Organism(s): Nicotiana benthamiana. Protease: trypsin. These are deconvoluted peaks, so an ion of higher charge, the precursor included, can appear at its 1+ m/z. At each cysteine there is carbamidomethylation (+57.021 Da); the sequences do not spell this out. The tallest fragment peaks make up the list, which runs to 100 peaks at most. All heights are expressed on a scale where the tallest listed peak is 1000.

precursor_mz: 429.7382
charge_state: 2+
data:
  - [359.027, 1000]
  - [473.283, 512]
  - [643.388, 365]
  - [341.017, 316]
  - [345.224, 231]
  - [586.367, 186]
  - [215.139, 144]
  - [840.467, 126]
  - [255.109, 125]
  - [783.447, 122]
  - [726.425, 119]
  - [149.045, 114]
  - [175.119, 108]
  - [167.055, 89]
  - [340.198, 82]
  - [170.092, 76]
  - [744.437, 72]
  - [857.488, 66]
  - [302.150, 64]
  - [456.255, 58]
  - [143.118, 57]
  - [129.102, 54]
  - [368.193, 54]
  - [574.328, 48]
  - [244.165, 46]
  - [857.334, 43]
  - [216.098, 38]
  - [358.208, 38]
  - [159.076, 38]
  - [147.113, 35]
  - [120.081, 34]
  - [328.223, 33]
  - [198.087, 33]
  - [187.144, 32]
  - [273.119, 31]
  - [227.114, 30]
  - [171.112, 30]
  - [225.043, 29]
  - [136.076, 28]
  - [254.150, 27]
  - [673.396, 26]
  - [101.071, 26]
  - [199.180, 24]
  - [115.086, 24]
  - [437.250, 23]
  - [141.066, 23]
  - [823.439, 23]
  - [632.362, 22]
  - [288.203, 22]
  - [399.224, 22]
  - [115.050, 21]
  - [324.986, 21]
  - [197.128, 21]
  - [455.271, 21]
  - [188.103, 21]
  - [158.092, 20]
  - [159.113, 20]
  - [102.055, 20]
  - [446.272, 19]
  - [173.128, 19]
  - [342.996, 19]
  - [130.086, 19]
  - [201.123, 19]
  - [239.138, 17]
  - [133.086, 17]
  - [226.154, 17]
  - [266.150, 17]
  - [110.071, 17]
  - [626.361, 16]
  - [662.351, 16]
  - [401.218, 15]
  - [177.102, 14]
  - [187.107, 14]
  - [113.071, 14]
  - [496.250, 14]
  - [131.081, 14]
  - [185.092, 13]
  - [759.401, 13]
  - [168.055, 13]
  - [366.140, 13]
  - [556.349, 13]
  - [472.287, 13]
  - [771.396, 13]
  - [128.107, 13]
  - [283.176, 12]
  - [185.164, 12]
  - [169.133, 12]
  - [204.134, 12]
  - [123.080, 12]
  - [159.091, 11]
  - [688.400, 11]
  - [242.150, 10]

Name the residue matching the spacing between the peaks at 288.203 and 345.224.
They sit 57.021 apart, and that matches glycine (G) (residue mass 57.021).

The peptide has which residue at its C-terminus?
R = arginine.

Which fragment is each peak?
| m/z | ion |
|---|---|
| 101.071 | immonium Q |
| 115.050 | b2 |
| 158.092 | y1-NH3 |
| 175.119 | y1 |
| 188.103 | a3 |
| 198.087 | b3-H2O |
| 216.098 | b3 |
| 255.109 | b4-H2O |
| 273.119 | b4 |
| 288.203 | y2 |
| 345.224 | y3 |
| 368.193 | b5-H2O |
| 455.271 | y4-H2O |
| 456.255 | y4-NH3 |
| 473.283 | y4 |
| 496.250 | b6-H2O |
| 586.367 | y5 |
| 626.361 | y6-NH3 |
| 643.388 | y6 |
| 726.425 | y7-H2O |
| 744.437 | y7 |
| 783.447 | y8-H2O |

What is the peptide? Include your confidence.
GGTGIQGLR
Confidence: 90%
Not ruled out: n/a

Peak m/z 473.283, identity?
The ion observed at m/z 473.283 is y4. It represents the last 4 residues (QGLR), charge 1+.

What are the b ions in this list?
b2, b3 and b4.